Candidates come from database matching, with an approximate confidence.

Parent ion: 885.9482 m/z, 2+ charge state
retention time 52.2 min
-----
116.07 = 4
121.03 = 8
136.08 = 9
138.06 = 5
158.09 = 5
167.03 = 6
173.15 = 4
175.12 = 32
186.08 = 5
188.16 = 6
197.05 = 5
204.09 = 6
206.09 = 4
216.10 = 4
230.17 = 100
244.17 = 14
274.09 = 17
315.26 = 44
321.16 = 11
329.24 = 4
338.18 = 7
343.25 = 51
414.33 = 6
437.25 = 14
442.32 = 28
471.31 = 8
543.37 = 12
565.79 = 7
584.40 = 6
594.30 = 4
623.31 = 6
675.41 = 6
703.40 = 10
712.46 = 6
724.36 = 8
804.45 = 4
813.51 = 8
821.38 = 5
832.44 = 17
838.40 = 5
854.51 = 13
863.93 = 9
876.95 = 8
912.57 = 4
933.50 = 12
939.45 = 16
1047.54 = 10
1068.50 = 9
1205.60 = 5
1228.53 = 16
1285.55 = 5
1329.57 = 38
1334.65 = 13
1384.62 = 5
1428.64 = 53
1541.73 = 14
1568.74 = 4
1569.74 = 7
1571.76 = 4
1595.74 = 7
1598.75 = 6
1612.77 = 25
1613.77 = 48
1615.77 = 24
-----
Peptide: [TMT6plex]-IVTC[Carbamidomethyl]ETNTGEVYR
Estimated probability: 0.99
Modified residues: a TMT 6/10/11-plex tag on the N-terminus and carbamidomethylation on C4; Formula: C72[13C]4H124N19[15N]O26S; Intensity explained: 65%; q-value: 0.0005; Observed mass: 1769.882 Da; Termini: one end was not made by the enzyme; Residues whose order the peaks leave open: none
Assignments:
175.12: y1
338.18: y2
437.25: y3
623.31: y5
724.36: y6
838.40: y7
939.45: y8
1068.50: y9
1228.53: y10
1329.57: y11
1428.64: y12
343.25: b1
442.32: b2
543.37: b3
703.40: b4
832.44: b5
933.50: b6
1047.54: b7
1205.60: b9
1334.65: b10
158.09: y1-NH3
321.16: y2-NH3
821.38: y7-NH3
315.26: a1
414.33: a2
675.41: a4
804.45: a5
876.95: precursor-H2O^2
216.10: internal TN
136.08: Y immonium
230.17: whole tag

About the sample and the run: Sample: Homo sapiens. Proteins were digested with trypsin. Fragment ions were generated by HCD.